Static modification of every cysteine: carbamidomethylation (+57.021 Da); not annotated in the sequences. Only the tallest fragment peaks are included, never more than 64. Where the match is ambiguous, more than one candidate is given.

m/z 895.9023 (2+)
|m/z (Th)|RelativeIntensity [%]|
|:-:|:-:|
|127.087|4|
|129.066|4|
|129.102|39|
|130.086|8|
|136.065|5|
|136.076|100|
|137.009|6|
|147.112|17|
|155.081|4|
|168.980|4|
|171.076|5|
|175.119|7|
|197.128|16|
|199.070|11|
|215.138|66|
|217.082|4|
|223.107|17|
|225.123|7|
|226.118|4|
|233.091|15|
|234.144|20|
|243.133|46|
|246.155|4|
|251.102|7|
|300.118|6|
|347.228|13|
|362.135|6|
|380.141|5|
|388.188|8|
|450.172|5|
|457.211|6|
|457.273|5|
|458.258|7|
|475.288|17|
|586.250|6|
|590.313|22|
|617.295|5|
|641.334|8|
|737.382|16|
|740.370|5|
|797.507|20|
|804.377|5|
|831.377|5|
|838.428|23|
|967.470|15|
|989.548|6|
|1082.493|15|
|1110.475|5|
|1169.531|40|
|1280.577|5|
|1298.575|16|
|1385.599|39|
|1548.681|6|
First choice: ELYSESDETFDQISK
Reliability: very high, 99%
Calculated mass: 1789.7894 Da | Precursor error: +0.4 ppm | Explained intensity: 80% | Backbone bonds with an ion: 14 of 14 | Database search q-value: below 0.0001 | Neutral mass: 1789.790 Da | Stretches of unproven order: none
Identified fragments: 147.112 y1 +K, 234.144 y2 +S, 347.228 y3 +I, 475.288 y4 +Q, 590.313 y5 +D, 737.382 y6 +F, 838.428 y7 +T, 967.470 y8 +E, 1082.493 y9 +D, 1169.531 y10 +S, 1298.575 y11 +E, 1385.599 y12 +S, 831.377 y14++ +LY, 243.133 b2 +EL, 129.102 y1-H2O, 130.086 y1-NH3, 457.273 y4-H2O, 458.258 y4-NH3, 225.123 b2-H2O, 388.188 b3-H2O, 215.138 a2, 199.070 int(SE-H2O), 217.082 int(SE), 223.107 int(YS-CO), 233.091 int(YS-H2O), 251.102 int(YS), 362.135 int(YSE-H2O), 380.141 int(YSE), 136.076 imm. Y

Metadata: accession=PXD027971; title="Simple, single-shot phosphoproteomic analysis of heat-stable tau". Species listed for the study: Macaca mulatta and Rattus norvegicus. Heat-stable (boiled, high salt, beta-mercaptoethanol) brain lysate; DTT or TCEP reduction, iodoacetamide alkylation, trypsin digestion, C18 desalting; total or TiO2-enriched phosphopeptides; nanoAcquity C18 140 min gradient, Q Exactive Plus, top-20 DDA HCD. Sample conditions: material: dorsolateral prefrontal cortex; time: 15.5 years of age; age group: young; extract: heat-stable fraction, total lysate (unenriched). Enzyme: trypsin.